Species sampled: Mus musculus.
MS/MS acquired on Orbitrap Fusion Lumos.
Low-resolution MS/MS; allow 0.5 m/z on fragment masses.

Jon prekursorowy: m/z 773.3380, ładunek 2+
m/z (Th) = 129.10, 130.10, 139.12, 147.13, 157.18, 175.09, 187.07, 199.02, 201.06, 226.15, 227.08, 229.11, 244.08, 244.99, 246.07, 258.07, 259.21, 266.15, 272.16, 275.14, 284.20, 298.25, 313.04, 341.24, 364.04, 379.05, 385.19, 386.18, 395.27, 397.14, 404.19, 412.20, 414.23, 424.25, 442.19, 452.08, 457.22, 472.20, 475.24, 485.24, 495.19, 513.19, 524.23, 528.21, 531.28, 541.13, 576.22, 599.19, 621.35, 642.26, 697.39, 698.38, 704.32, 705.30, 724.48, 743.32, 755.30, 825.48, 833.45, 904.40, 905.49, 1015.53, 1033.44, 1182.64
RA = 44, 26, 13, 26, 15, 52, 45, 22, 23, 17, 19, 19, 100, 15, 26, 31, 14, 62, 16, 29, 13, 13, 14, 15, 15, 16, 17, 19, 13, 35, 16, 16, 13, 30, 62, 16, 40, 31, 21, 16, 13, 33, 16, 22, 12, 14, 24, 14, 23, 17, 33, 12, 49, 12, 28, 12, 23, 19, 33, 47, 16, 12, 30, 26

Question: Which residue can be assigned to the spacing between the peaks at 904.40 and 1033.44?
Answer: That is a gap of 129.04, so it matches glutamate (E) (residue mass 129.04).

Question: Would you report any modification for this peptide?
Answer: Yes, report dehydration on the N-terminus.

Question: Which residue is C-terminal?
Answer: Lysine [K].

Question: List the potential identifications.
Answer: (-18.01)-ESGEGAEAEGATAEGAK
Est. probability: 0.99

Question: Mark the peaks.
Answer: y(1) = 147.13, y(3) = 275.14, y(4) = 404.19, y(5) = 475.24, y(6) = 576.22, y(8) = 704.32, y(9) = 833.45, y(10) = 904.40, y(11) = 1033.44, b(2) = 199.02, b(4) = 385.19, b(5) = 442.19, b(6) = 513.19, b(7) = 642.26, y(1)-H2O = 129.10, y(2)-NH3 = 201.06, y(3)-NH3 = 258.07, y(4)-H2O = 386.18, y(5)-H2O = 457.22, b(6)-H2O = 495.19, a(5) = 414.23, a(6) = 485.24, y(8) isotope = 705.30, y(10) isotope = 905.49